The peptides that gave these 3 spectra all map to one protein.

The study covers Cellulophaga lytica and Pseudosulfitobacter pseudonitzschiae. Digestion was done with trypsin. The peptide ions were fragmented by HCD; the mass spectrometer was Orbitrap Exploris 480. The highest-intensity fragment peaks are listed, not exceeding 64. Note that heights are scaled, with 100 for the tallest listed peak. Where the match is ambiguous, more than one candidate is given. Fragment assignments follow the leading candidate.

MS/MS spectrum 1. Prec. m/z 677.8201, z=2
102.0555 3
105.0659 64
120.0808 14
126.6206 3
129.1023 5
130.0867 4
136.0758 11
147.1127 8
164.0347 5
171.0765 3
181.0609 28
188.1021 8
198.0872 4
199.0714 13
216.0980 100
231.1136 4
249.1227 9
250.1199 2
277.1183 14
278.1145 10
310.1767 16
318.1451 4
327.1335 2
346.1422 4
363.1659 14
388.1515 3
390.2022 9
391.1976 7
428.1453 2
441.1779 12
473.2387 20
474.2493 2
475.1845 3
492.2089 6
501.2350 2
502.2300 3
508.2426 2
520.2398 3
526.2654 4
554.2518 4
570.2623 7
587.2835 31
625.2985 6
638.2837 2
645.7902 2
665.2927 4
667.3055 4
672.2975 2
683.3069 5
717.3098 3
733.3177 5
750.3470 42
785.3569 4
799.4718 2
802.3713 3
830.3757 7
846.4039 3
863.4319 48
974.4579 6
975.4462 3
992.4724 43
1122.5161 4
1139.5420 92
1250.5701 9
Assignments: 147.11 -> y1 +K, 310.18 -> y2 +Y, 473.24 -> y3 +Y, 587.28 -> y4 +N, 750.35 -> y5 +Y, 863.43 -> y6 +L, 992.47 -> y7 +E, 1139.54 -> y8 +F, 216.10 -> b2 +SQ, 363.17 -> b3 +F, 492.21 -> b4 +E, 129.10 -> y1-18, 130.09 -> y1-17, 733.32 -> y5-17, 846.40 -> y6-17, 974.46 -> y7-18, 975.45 -> y7-17, 1122.52 -> y8-17, 1250.57 -> y9-17, 625.30 -> y9-18(2+), 198.09 -> b2-18, 199.07 -> b2-17, 346.14 -> b3-17, 475.18 -> b4-17, 188.10 -> a2, 249.12 -> int(FE-28), 250.12 -> int(YN-28), 277.12 -> int(FE), 278.11 -> int(YN), 327.13 -> int(YY), 390.20 -> int(FEL), 391.20 -> int(LYN), 441.18 -> int(YNY), 520.24 -> int(ELYN), 102.06 -> imm. E, 120.08 -> imm. F, 136.08 -> imm. Y
Best match: SQFELYNYYK (prob. 0.99)

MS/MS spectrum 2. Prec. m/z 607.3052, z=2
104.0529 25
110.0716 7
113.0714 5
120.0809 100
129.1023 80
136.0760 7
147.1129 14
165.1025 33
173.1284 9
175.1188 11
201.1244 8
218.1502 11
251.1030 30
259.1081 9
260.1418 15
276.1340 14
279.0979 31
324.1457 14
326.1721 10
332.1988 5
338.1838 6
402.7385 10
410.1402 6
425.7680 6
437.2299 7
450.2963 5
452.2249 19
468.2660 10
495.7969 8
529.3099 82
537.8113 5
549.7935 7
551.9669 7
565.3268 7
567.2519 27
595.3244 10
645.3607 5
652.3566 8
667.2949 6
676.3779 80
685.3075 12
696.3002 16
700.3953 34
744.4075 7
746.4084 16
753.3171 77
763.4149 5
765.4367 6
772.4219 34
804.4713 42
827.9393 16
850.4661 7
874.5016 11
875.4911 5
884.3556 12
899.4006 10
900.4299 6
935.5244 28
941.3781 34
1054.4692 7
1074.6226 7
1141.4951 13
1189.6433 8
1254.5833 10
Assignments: 175.12 -> y1 +R, 529.31 -> y5, 676.38 -> y6 +F, 804.47 -> y7 +K, 402.74 -> y7(2+), 935.52 -> y8 +M, 468.27 -> y8(2+), 549.79 -> y9(2+) +Y, 279.10 -> b2 +DY, 410.14 -> b3 +M, 685.31 -> b5 +KF, 667.29 -> b5-18, 251.10 -> a2, 173.13 -> int(SL-28), 201.12 -> int(SL), 260.14 -> int(MK), 104.05 -> imm. M, 120.08 -> imm. F, 136.08 -> imm. Y
Best match: DYMKFPSLGR (prob. 0.99)

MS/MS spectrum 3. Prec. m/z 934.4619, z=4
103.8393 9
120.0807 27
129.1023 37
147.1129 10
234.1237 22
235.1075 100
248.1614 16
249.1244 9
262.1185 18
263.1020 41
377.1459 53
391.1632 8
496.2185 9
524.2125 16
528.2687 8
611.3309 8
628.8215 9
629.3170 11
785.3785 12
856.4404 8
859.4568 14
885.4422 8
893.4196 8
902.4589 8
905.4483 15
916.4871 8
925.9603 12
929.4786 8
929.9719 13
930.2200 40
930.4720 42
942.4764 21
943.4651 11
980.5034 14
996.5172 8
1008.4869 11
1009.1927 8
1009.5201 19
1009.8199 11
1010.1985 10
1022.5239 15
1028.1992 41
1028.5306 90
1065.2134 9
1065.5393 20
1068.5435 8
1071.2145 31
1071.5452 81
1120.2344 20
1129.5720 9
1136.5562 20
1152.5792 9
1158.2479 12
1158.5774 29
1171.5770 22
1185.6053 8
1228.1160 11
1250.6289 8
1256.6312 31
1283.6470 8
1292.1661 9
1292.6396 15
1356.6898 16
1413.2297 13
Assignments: 147.11 -> y1 +K, 248.16 -> y2 +T, 611.33 -> y5 +SYI, 859.46 -> y7 +TF, 996.52 -> y8 +H, 1256.63 -> y10 +PY, 628.82 -> y10(2+), 1071.55 -> y17(2+), 1171.58 -> y19(2+) +AE, 1228.12 -> y20(2+) +I, 1292.17 -> y21(2+) +Q, 1356.69 -> y22(2+) +E, 1413.23 -> y23(2+) +L, 942.48 -> y23(3+), 1009.19 -> y25(3+) +SI, 1028.20 -> y26(3+) +G, 1071.21 -> y27(3+) +E, 1120.23 -> y28(3+) +F, 1158.25 -> y29(3+) +N, 263.10 -> b2 +DF, 377.15 -> b3 +N, 524.21 -> b4 +F, 129.10 -> y1-18, 1283.65 -> y21-17(2+), 235.11 -> a2, 496.22 -> a4, 234.12 -> int(FN-28), 249.12 -> int(TF), 262.12 -> int(FN), 391.16 -> int(NFE), 120.08 -> imm. F, 1009.52 -> y25(3+) iso1, 1028.53 -> y26(3+) iso1, 1158.58 -> y29(3+) iso1
Best match: DFNFEGSILEQIAEKDHLQYTPYHTFSYITK (prob. 0.99)

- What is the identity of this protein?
  Polyphosphate kinase (ppk, F0RIP0, Cellulophaga lytica).

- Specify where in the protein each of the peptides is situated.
  DYMKFPSLGR (306-315), DFNFEGSILEQIAEKDHLQYTPYHTFSYITK (330-360), SQFELYNYYK (677-686).

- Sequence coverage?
  51 of 691 residues (7%).